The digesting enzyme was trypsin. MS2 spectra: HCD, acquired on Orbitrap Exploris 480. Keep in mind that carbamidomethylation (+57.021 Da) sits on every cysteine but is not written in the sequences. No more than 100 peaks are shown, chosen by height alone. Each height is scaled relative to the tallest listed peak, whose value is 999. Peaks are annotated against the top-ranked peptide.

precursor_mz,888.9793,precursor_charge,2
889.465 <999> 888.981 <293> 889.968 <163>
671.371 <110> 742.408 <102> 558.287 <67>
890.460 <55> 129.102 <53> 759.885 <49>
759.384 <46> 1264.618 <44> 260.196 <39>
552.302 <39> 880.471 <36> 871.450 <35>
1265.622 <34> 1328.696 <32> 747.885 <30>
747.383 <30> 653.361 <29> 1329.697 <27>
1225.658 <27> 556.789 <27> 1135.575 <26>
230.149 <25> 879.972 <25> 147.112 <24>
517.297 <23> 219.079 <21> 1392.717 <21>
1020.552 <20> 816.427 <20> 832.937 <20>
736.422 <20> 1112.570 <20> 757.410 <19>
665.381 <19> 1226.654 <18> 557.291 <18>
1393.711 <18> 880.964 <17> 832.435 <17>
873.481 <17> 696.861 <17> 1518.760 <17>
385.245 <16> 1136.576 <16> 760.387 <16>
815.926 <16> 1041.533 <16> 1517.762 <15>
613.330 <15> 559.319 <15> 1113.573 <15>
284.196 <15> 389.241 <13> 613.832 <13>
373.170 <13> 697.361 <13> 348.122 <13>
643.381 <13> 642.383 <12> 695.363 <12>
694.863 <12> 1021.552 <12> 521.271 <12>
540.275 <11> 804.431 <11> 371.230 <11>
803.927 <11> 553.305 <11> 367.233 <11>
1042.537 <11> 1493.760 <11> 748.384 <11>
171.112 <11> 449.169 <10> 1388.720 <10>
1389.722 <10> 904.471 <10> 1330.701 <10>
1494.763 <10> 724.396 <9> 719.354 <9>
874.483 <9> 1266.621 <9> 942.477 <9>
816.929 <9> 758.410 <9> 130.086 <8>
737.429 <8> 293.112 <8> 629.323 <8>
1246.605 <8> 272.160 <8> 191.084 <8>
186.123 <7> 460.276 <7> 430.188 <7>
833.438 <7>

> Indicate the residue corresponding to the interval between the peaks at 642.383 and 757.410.
Gap 115.027: aspartate (D), residue mass 115.027.

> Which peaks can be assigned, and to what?
y1 at 147.112, y2 at 260.196, y3 at 389.241, y4 at 552.302, y5 at 665.381, y6 at 736.422, y7 at 873.481, y8 at 1020.552, y9 at 1135.575, y10 at 1264.618, y11 at 1392.717, y11^2 at 696.861, y12 at 1493.760, y12^2 at 747.383, y13^2 at 803.927, y14^2 at 832.435, b2 at 171.112, b3 at 284.196, b4 at 385.245, b6 at 642.383, b7 at 757.410, b8 at 904.471, b9 at 1041.533, b9^2 at 521.271, b10 at 1112.570, b10^2 at 556.789, b11 at 1225.658, b11^2 at 613.330, b12 at 1388.720, b12^2 at 694.863, b13 at 1517.762, b13^2 at 759.384, b14^2 at 815.926, y1-H2O at 129.102, y1-NH3 at 130.086, y3-H2O at 371.230, y10-H2O at 1246.605, b4-H2O at 367.233, precursor-H2O^2 at 879.972, precursor-NH3^2 at 880.471, precursor^2 at 888.981, int TK at 230.149, int GLT at 272.160, int YE at 293.112, int KED at 373.170, y4 iso1 at 553.305, b10^2 iso1 at 557.291, b11^2 iso1 at 613.832, b12^2 iso1 at 695.363, y11^2 iso1 at 697.361, y6 iso1 at 737.429, y12^2 iso1 at 747.885, y12^2 iso2 at 748.384, b7 iso1 at 758.410, b13^2 iso1 at 759.885, b13^2 iso2 at 760.387, y13^2 iso1 at 804.431, b14^2 iso1 at 816.427, b14^2 iso2 at 816.929, y14^2 iso1 at 832.937, y14^2 iso2 at 833.438, y7 iso1 at 874.483, precursor-NH3^2 iso1 at 880.964, y8 iso1 at 1021.552, b9 iso1 at 1042.537, b10 iso1 at 1113.573, y9 iso1 at 1136.576, b11 iso1 at 1226.654, y10 iso1 at 1265.622, y10 iso2 at 1266.621, b12 iso1 at 1389.722, y11 iso1 at 1393.711, y12 iso1 at 1494.763, b13 iso1 at 1518.760

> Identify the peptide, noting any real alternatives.
LGLTKEDFHAIYELK [confident, 99%]
Probable co-eluting peptide: M(+15.99)AETPSGMLNAVGLQNK, charge 2, m/z 888.93; its peaks: b2 at 219.079, b3 at 348.122, b4 at 449.169, y5 at 559.319, y13 at 1328.696